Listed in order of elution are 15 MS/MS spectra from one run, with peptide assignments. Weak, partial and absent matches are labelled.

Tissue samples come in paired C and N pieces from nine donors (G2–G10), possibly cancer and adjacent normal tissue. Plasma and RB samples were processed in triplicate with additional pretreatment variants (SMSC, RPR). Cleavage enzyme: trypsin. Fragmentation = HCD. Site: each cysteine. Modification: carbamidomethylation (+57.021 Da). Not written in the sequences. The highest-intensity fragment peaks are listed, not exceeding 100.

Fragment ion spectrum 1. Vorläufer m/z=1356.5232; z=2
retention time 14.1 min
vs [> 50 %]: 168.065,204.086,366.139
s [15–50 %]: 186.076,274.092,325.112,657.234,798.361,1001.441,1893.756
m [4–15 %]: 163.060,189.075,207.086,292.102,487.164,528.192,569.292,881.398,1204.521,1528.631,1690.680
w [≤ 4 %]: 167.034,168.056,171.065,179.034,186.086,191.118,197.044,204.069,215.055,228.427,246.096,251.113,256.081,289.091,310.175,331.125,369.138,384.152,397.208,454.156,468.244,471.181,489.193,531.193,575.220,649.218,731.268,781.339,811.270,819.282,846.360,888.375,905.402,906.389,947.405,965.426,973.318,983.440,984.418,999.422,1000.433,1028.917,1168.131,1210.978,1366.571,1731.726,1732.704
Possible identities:
1) N(+1913.68)DTASYK, fairly high
Ions assigned: y2 +YK = 310.175, y3 +S = 397.208, y4 +A = 468.244, y5 +T = 569.292, b3 +NDT = 331.125, b5 +AS = 489.193, b4-H2O = 384.152, b5-H2O = 471.181, HexNAc-2H2O = 168.065, HexNAc-H2O = 186.076, HexNAc = 204.086, NeuAc-H2O = 274.092, NeuAc = 292.102, HexHexNAc = 366.139, Hex2HexNAc = 528.192, HexHexNAcNeuAc = 657.234, Y0 = 798.361, Y1 = 1001.441, Y2 = 1204.521, Y3 = 1366.571, Y4 = 1528.631, Y5 = 1690.680

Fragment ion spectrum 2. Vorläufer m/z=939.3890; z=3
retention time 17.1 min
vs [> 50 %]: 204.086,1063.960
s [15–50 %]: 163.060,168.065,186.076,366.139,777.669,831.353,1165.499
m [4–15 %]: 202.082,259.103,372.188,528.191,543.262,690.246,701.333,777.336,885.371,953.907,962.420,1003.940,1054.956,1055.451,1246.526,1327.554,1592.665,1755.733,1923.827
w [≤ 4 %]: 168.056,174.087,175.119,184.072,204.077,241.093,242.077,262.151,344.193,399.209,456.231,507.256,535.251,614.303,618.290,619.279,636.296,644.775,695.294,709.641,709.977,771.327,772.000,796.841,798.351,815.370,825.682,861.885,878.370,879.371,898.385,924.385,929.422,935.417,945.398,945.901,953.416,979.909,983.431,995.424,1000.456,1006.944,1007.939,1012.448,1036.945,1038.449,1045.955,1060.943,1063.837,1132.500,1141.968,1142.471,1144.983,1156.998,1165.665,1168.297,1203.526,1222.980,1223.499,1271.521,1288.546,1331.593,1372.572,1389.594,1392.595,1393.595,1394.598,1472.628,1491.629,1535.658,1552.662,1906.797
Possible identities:
1) NSGLYTCQAN(+892.32)NSASGHSR, fairly high
Ions assigned: y1 +R = 175.119, y2 +S = 262.151, y3 +H = 399.209, y4 +G = 456.231, y5 +S = 543.262, y6 +A = 614.303, y7 +S = 701.333, y8 +N = 815.370, y9 +N = 929.422, y10 +A = 1000.456, y12 +CQ = 1288.546, y12++ = 644.775, y13 +T = 1389.594, y13++ = 695.294, y14 +Y = 1552.662, y16++ +GL = 861.885, b2 +NS = 202.082, b3 +G = 259.103, b4 +L = 372.188, b5 +Y = 535.251, b6 +T = 636.296, b8 +CQ = 924.385, b9 +A = 995.424, b11 +NN = 1223.499, y8-NH3 = 798.351, y10-NH3 = 983.431, y12-NH3 = 1271.521, y13-NH3 = 1372.572, b2-H2O = 184.072, b3-H2O = 241.093, b3-NH3 = 242.077, b6-H2O = 618.290, a2 = 174.087, a4 = 344.193, a5 = 507.256, HexNAc-2H2O = 168.065, HexNAc-H2O = 186.076, HexNAc = 204.086, HexHexNAc = 366.139, Hex2HexNAc = 528.191, Y1+++ = 709.641, Y2+++ = 777.336, Y3+++ = 831.353, Y4+++ = 885.371, Y0++ = 962.420, Y1++ = 1063.960, Y2++ = 1165.499, Y3++ = 1246.526, Y4++ = 1327.554, Y0 = 1923.827, Y1+++ iso1 = 709.977, Y2+++ iso1 = 777.669

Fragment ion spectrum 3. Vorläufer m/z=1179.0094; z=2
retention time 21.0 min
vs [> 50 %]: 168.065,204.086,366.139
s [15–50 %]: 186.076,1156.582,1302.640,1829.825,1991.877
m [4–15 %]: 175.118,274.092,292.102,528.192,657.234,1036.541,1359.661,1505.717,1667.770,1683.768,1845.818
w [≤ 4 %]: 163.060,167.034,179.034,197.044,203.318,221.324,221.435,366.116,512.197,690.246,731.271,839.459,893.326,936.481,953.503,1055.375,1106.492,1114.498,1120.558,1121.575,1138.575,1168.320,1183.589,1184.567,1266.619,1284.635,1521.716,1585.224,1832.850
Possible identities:
1) NTTSYVLR plus an N-glycan near 1404 Da; its composition is open, fairly high
Ions assigned: y1 +R = 175.118, y7 = 839.459, HexNAc-2H2O = 168.065, HexNAc-H2O = 186.076, HexNAc = 204.086, HexHexNAc = 366.139, HexHexNAcFuc = 512.197, Hex2HexNAc = 528.192, Y0 = 953.503, Y1 = 1156.582, Y1+Fuc = 1302.640, Y2 = 1359.661, Y2+Fuc = 1505.717, Y3 = 1521.716, Y4 = 1683.768, Y5 = 1845.818

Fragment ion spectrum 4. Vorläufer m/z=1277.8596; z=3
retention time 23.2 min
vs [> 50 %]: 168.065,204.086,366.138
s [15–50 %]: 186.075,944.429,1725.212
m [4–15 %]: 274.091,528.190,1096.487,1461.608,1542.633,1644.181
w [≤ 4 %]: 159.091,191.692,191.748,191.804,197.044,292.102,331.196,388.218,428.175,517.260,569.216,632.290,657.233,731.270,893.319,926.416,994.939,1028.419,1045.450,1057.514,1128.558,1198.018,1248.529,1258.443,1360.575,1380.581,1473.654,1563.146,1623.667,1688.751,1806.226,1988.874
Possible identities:
1) WNNTGCQALPSQDEGPSK carrying about 1841 Da of N-glycan of unsettled composition, taking the precursor as the M+2 isotope peak, fairly high
Ions assigned: y3 +PSK = 331.196, y4 +G = 388.218, y5 +E = 517.260, y6 +D = 632.290, y9 +PSQ = 944.429, y10 +L = 1057.514, y11 +A = 1128.558, y14 +GCQ = 1473.654, y16 +NT = 1688.751, b9 = 1045.450, y9-H2O = 926.416, b9-NH3 = 1028.419, HexNAc-2H2O = 168.065, HexNAc-H2O = 186.075, HexNAc = 204.086, NeuAc-H2O = 274.091, NeuAc = 292.102, HexHexNAc = 366.138, Hex2HexNAc = 528.190, HexHexNAcNeuAc = 657.233, Y0++ = 994.939, Y1++ = 1096.487, Y2++ = 1198.018, Y0 = 1988.874, internal PSQD = 428.175, immonium W = 159.091

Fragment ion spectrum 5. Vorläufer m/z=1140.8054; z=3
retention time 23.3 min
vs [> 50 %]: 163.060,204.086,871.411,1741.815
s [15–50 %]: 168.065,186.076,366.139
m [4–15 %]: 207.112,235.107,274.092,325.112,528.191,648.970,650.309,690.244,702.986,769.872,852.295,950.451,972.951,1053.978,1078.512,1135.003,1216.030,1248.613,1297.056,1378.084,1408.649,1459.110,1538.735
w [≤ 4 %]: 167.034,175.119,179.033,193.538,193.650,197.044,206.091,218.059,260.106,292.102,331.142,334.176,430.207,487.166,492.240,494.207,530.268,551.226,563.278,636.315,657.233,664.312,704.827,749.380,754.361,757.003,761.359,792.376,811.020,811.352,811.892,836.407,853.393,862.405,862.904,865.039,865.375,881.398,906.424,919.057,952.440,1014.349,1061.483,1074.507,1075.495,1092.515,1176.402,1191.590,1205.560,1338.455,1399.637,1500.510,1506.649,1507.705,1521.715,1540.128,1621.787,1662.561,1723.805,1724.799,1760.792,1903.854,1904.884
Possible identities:
1) AYVCGIQNSVSANR plus an N-glycan near 1882 Da; its composition is open, fairly high
Ions assigned: y1 +R = 175.119, y11 = 1205.560, b2 +AY = 235.107, b3 +V = 334.176, b4 +C = 494.207, b5 +G = 551.226, b6 +I = 664.312, b7 +Q = 792.376, b10 +NSV = 1092.515, y4-NH3 = 430.207, b10-H2O = 1074.507, b10-NH3 = 1075.495, a2 = 207.112, a6 = 636.315, HexNAc-2H2O = 168.065, HexNAc-H2O = 186.076, HexNAc = 204.086, NeuAc-H2O = 274.092, NeuAc = 292.102, HexHexNAc = 366.139, Hex2HexNAc = 528.191, Y2+++ = 648.970, HexHexNAcNeuAc = 657.233, Y3+++ = 702.986, Y4+++ = 757.003, Y0++ = 769.872, Y5+++ = 811.020, Y1++ = 871.411, Y2++ = 972.951, Y3++ = 1053.978, Y4++ = 1135.003, Y5++ = 1216.030, Y0 = 1538.735, Y1 = 1741.815, internal CG = 218.059, internal VC = 260.106, internal CGI = 331.142, Y5+++ iso1 = 811.352

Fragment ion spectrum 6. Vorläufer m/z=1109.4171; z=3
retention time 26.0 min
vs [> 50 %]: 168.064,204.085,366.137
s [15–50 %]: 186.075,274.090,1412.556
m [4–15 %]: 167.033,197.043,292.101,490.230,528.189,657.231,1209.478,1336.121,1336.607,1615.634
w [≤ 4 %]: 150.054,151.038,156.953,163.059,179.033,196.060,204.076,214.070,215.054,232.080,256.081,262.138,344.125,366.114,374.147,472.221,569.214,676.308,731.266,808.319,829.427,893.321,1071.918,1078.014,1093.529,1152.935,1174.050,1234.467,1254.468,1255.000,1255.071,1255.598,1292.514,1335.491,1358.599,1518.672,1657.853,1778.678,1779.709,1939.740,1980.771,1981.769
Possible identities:
1) VN(+2116.76)CCWPMDK, fairly high
Ions assigned: y2 +DK = 262.138, y4 +PM = 490.230, y5 +W = 676.308, b3 +VNC = 374.147, y4-H2O = 472.221, HexNAc-2H2O = 168.064, HexNAc-H2O = 186.075, HexNAc = 204.085, NeuAc-H2O = 274.090, NeuAc = 292.101, HexHexNAc = 366.137, Hex2HexNAc = 528.189, HexHexNAcNeuAc = 657.231, Y2++ = 808.319, Y0 = 1209.478, Y1 = 1412.556, Y2 = 1615.634, Y4 = 1939.740, internal PMD = 344.125

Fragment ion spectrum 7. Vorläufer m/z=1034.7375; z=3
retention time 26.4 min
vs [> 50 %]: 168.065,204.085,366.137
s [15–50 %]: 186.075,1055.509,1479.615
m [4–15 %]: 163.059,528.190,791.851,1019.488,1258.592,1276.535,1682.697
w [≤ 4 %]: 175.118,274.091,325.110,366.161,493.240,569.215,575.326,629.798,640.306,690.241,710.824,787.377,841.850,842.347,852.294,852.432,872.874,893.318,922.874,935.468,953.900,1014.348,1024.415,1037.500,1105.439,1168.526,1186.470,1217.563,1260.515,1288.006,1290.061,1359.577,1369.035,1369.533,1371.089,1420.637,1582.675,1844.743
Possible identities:
1) NNCTFFSCVK + an N-glycan of composition HexNAc5Hex5 (+1825.661 Da) (site open), fairly high
Ions assigned: y4 = 493.240, y5 +F = 640.306, y6 +F = 787.377, b8-NH3 = 1014.348, HexNAc-2H2O = 168.065, HexNAc-H2O = 186.075, HexNAc = 204.085, HexHexNAc = 366.137, Hex2HexNAc = 528.190, Y2++ = 841.850, Y3++ = 922.874, Y0 = 1276.535, Y1 = 1479.615, Y2 = 1682.697, Y3 = 1844.743, Y2++ iso1 = 842.347

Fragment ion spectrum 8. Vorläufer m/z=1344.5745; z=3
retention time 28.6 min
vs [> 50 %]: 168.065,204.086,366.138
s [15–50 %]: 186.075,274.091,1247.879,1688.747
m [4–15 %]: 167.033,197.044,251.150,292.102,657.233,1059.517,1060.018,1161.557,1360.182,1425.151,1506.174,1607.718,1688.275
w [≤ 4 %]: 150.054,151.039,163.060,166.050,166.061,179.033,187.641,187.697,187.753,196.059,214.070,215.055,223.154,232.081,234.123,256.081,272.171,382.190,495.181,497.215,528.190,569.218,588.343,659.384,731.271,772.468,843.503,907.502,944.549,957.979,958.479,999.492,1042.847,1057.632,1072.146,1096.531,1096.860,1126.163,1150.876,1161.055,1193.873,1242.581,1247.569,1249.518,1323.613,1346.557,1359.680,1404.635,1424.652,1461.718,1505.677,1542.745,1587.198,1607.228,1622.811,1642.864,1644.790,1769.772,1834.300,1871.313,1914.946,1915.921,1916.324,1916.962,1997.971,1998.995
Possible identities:
1) IHMDCSN(+2116.76)LTALATSKPR, fairly high
Ions assigned: y2 +PR = 272.171, y5 +TSK = 588.343, y6 +A = 659.384, y7 +L = 772.468, y8 +A = 843.503, y9 +T = 944.549, y10 +L = 1057.632, b2 +IH = 251.150, b3 +M = 382.190, b4 +D = 497.215, a2 = 223.154, HexNAc-2H2O = 168.065, HexNAc-H2O = 186.075, HexNAc = 204.086, NeuAc-H2O = 274.091, NeuAc = 292.102, HexHexNAc = 366.138, Hex2HexNAc = 528.190, HexHexNAcNeuAc = 657.233, Y0++ = 957.979, Y1++ = 1059.517, Y2++ = 1161.055, Y0 = 1914.946, Y0++ iso1 = 958.479, Y1++ iso1 = 1060.018, Y2++ iso1 = 1161.557

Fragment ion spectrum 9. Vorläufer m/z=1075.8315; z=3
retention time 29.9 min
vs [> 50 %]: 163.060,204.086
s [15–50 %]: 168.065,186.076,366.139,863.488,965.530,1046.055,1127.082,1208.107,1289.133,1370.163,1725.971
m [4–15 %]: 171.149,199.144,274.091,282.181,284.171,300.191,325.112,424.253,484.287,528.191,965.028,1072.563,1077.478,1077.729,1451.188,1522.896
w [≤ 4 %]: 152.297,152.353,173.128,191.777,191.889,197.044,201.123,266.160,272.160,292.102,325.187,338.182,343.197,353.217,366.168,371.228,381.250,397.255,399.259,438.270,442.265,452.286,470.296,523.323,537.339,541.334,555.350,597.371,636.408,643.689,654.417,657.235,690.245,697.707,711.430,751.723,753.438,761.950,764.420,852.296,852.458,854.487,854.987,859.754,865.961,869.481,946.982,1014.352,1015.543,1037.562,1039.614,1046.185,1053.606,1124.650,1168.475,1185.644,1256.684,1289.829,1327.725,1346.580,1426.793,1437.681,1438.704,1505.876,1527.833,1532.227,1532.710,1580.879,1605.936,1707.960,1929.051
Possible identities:
1) VVTVAALGTNISIHK carrying about 1703 Da of N-glycan of unsettled composition, fairly high
Ions assigned: y2 +HK = 284.171, y3 +I = 397.255, y4 +S = 484.287, y5 +I = 597.371, y8 +GTN = 869.481, y10 +AL = 1053.606, y11 +A = 1124.650, b2 +VV = 199.144, b3 +T = 300.191, b4 +V = 399.259, b5 +A = 470.296, b6 +A = 541.334, b7 +L = 654.417, b11 = 1039.614, y2-H2O = 266.160, y8-NH3 = 852.458, y9-NH3 = 965.530, b3-H2O = 282.181, b4-H2O = 381.250, b5-H2O = 452.286, b6-H2O = 523.323, b7-H2O = 636.408, a2 = 171.149, HexNAc-2H2O = 168.065, HexNAc-H2O = 186.076, HexNAc = 204.086, HexHexNAc = 366.139, Hex2HexNAc = 528.191, Y2+++ = 643.689, Y3+++ = 697.707, Y4+++ = 751.723, Y0++ = 761.950, Y1++ = 863.488, Y2++ = 965.028, Y3++ = 1046.055, Y4++ = 1127.082, Y5++ = 1208.107, Y0 = 1522.896, Y1 = 1725.971, Y2 = 1929.051, internal VT-CO = 173.128, internal VT = 201.123, internal TVA = 272.160, internal SIH = 338.182, internal TVAA = 343.197, internal VTVA = 371.228

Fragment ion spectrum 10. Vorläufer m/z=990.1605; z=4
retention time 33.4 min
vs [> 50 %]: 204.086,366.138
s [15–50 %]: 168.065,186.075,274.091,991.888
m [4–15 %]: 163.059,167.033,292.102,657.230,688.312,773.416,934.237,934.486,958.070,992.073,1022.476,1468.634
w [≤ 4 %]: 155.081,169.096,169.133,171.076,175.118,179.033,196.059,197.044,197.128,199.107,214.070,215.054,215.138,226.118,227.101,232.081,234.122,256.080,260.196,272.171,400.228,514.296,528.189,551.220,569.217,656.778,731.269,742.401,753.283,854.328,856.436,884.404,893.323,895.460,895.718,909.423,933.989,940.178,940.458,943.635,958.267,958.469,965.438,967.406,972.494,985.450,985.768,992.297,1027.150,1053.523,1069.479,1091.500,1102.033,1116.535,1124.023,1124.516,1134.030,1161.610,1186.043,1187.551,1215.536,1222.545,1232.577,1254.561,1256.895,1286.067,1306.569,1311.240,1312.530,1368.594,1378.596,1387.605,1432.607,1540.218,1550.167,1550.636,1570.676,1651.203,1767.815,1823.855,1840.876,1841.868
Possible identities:
1) YLPVN(+2116.76)SSLLTSDCSER, fairly high
Ions assigned: y1 +R = 175.118, y4 +CSE = 551.220, y6 +SD = 753.283, y7 +T = 854.328, y8 +L = 967.406, y11 +SSL = 1254.561, y12 +N = 1368.594, HexNAc-2H2O = 168.065, HexNAc-H2O = 186.075, HexNAc = 204.086, NeuAc-H2O = 274.091, NeuAc = 292.102, HexHexNAc = 366.138, Hex2HexNAc = 528.189, HexHexNAcNeuAc = 657.230, Y1++ = 1022.476, Y2++ = 1124.023, Y4++ = 1286.067, Y0 = 1840.876, internal PV-CO = 169.133, internal PV = 197.128, internal LT = 215.138, Y2++ iso1 = 1124.516, Y0 iso1 = 1841.868

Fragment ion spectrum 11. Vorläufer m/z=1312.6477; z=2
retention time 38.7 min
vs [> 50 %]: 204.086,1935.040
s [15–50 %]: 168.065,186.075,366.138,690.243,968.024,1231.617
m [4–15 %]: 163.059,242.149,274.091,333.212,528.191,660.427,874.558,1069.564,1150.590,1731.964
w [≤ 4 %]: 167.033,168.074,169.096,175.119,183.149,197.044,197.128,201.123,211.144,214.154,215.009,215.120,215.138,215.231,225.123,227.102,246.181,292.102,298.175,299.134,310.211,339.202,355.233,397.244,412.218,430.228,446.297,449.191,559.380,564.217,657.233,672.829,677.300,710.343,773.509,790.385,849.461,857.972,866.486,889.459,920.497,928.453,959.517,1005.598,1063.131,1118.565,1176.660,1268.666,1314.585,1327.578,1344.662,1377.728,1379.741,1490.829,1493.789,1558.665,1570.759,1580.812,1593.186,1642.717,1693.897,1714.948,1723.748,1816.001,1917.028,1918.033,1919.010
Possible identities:
1) LQLSNGNMTLTLLSVK plus an N-glycan near 892 Da; its composition is open, fairly high
Ions assigned: y2 +VK = 246.181, y3 +S = 333.212, y4 +L = 446.297, y5 +L = 559.380, y6 +T = 660.427, y7 +L = 773.509, y8 +T = 874.558, y9 +M = 1005.598, y11 +GN = 1176.660, y13 +SN = 1377.728, y14 +L = 1490.829, b2 +LQ = 242.149, b3 +L = 355.233, b2-NH3 = 225.123, b7-NH3 = 710.343, b12-H2O = 1268.666, a2 = 214.154, HexNAc-2H2O = 168.065, HexNAc-H2O = 186.075, HexNAc = 204.086, HexHexNAc = 366.138, Hex2HexNAc = 528.191, Y0++ = 866.486, Y1++ = 968.024, Y2++ = 1069.564, Y3++ = 1150.590, Y4++ = 1231.617, Y0 = 1731.964, Y1 = 1935.040, internal TL-H2O = 197.128, internal LS = 201.123, internal TL = 215.138

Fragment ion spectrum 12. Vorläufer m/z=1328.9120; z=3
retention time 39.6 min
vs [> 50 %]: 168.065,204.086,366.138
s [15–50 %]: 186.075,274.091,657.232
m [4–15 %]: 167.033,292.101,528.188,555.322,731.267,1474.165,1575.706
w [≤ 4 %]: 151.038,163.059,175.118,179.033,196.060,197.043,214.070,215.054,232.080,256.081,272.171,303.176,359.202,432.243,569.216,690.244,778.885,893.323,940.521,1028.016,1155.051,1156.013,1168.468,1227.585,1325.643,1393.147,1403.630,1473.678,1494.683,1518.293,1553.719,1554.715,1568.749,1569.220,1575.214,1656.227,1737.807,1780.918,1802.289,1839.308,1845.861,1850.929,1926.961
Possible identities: not identified

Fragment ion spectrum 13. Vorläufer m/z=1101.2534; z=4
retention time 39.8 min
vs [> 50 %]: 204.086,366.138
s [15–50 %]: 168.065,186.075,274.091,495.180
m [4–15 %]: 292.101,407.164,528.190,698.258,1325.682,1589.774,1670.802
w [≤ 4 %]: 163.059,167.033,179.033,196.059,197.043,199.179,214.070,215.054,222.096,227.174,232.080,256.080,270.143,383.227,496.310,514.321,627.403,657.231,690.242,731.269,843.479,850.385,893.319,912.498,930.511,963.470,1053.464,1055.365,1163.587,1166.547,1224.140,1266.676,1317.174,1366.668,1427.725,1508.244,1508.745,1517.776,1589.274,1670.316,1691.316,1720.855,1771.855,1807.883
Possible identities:
1) LLISSLSESPASVSILSQADN(+1954.70)TSK, fairly high
Ions assigned: y8 = 850.385, y9 +L = 963.470, y11 +SI = 1163.587, y15 = 1517.776, b2 +LL = 227.174, b5 +ISS = 514.321, b6 +L = 627.403, b8 +SE = 843.479, b9 +S = 930.511, b5-H2O = 496.310, b9-H2O = 912.498, a2 = 199.179, HexNAc-2H2O = 168.065, HexNAc-H2O = 186.075, HexNAc = 204.086, NeuAc-H2O = 274.091, NeuAc = 292.101, HexHexNAc = 366.138, Hex2HexNAc = 528.190, HexHexNAcNeuAc = 657.231, Y0++ = 1224.140, Y1++ = 1325.682, Y3++ = 1508.244, Y4++ = 1589.274, Y3++ iso1 = 1508.745, Y4++ iso1 = 1589.774

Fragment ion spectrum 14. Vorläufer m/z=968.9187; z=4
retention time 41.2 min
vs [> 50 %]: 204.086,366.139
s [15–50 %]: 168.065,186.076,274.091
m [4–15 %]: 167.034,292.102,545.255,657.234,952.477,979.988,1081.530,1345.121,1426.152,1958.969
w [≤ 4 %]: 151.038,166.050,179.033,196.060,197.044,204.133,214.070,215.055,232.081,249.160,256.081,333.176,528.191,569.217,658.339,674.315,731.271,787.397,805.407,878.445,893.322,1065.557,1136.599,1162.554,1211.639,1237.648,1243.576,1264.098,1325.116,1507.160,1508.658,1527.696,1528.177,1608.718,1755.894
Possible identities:
1) YLGN(+2116.76)ATAIFFLPDEGK, fairly high
Ions assigned: y2 +GK = 204.133, y3 +E = 333.176, y5 +PD = 545.255, y6 +L = 658.339, y7 +F = 805.407, y8 +F = 952.477, y9 +I = 1065.557, y10 +A = 1136.599, y11 +T = 1237.648, b11 = 1211.639, b7-NH3 = 674.315, b8-NH3 = 787.397, b10-NH3 = 1081.530, a2 = 249.160, HexNAc-2H2O = 168.065, HexNAc-H2O = 186.076, HexNAc = 204.086, NeuAc-H2O = 274.091, NeuAc = 292.102, HexHexNAc = 366.139, Hex2HexNAc = 528.191, HexHexNAcNeuAc = 657.234, Y0++ = 878.445, Y1++ = 979.988, Y3++ = 1162.554, Y4++ = 1243.576, Y0 = 1755.894, Y1 = 1958.969

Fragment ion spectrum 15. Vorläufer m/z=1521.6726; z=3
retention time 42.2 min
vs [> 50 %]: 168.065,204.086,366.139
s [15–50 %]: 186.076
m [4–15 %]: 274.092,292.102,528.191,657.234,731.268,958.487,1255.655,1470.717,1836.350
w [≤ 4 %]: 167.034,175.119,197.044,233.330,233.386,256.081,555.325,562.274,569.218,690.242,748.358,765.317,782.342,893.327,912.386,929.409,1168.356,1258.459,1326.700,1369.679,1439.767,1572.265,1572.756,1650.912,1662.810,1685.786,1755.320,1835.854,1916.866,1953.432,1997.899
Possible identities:
1) NPNNDQVFPNGTLAPSIPIWGGSWR, glycosylated (about 1826 Da of glycan, composition uncertain), fairly high
Ions assigned: y1 +R = 175.119, y5 = 562.274, y6 +W = 748.358, y8 +PI = 958.487, y11 +PSI = 1255.655, y12 +A = 1326.700, y13 +L = 1439.767, b7 = 782.342, b8 +F = 929.409, b7-NH3 = 765.317, b8-NH3 = 912.386, HexNAc-2H2O = 168.065, HexNAc-H2O = 186.076, HexNAc = 204.086, HexHexNAc = 366.139, Hex2HexNAc = 528.191, Y1++ = 1470.717, Y2++ = 1572.265, Y2++ iso1 = 1572.756